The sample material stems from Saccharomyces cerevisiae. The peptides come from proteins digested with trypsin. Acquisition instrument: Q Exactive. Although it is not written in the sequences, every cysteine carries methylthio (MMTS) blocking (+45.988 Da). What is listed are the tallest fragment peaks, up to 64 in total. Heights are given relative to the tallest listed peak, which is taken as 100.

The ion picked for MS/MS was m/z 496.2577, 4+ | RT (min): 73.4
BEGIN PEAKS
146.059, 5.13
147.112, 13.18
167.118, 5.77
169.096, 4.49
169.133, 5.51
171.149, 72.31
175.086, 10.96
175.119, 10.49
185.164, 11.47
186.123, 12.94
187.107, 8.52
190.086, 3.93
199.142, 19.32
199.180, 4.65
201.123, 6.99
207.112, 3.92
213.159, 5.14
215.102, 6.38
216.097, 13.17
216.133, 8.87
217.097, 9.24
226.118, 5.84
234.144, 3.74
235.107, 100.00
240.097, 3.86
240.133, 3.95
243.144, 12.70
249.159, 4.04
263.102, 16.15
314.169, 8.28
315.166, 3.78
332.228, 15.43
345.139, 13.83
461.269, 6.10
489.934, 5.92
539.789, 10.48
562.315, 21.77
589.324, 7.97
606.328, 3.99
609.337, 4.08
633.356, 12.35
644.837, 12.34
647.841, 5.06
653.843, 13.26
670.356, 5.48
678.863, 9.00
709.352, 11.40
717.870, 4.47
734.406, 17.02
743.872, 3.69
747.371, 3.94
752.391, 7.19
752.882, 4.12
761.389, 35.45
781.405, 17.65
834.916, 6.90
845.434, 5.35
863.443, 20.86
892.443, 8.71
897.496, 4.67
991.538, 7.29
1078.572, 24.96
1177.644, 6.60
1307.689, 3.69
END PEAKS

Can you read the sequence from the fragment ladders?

The precursor sits at m/z 496.2577 with charge 4+, so the neutral mass is 1981.002 Da.

y series, read from the C-terminus, starting from water plus a proton (19.018):
y1 147.112: +128.094 = K
y3 332.228: +185.116 = a mass that would fit G + K
y4 461.269: +129.041 = E
y5 562.315: +101.046 = T
y6 633.356: +71.041 = A
y7 734.406: +101.050 = T
y8 863.443: +129.037 = E
y9 991.538: +128.095 = K
y10 1078.572: +87.034 = S
y11 1177.644: +99.072 = V
What remains between the final y ion and the whole peptide (MH+)? 804.36 = a stretch that the mass alone does not identify

The b series goes from the N-terminus, and its starting value is a proton (1.007):
b2 199.142: +198.135 = perhaps V + V
b3 314.169: +115.027 = D

Between the cleavages of b 314.169 and y 1177.644, by the precursor mass: 491.20 = a stretch that the mass alone does not identify

From these steps alone: [198.135]D[491.20]VSKETATE[185.116]K.

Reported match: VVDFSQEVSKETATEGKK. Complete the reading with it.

198.135 = VV (calculated 198.137)
491.20 = FSQE (calculated 491.202)
185.116 = GK (calculated 185.116)
The peptide's calculated mass is 1981.000 Da.

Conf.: 99%
Assignments: 147.112 y1, 169.096 int VS-18, 171.149 a2, 186.123 int GK, 187.107 int VS, 199.142 b2, 207.112 int FS-28, 215.102 int VD, 216.097 int SQ, 216.133 int SK, 217.097 int FS-18, 235.107 int FS, 263.102 int DF, 314.169 b3, 315.166 int EGK, 332.228 y3, 345.139 int SQE, 461.269 y4, 539.789 y10^2+, 562.315 y5, 589.324 y11^2+, 633.356 y6, 644.837 y12-18^2+, 653.843 y12^2+, 709.352 y13-17^2+, 717.870 y13^2+, 734.406 y7, 752.391 y14-18^2+, 752.882 y14-17^2+, 834.916 y15^2+, 845.434 y8-18, 863.443 y8, 892.443 y16^2+, 991.538 y9, 1078.572 y10, 1177.644 y11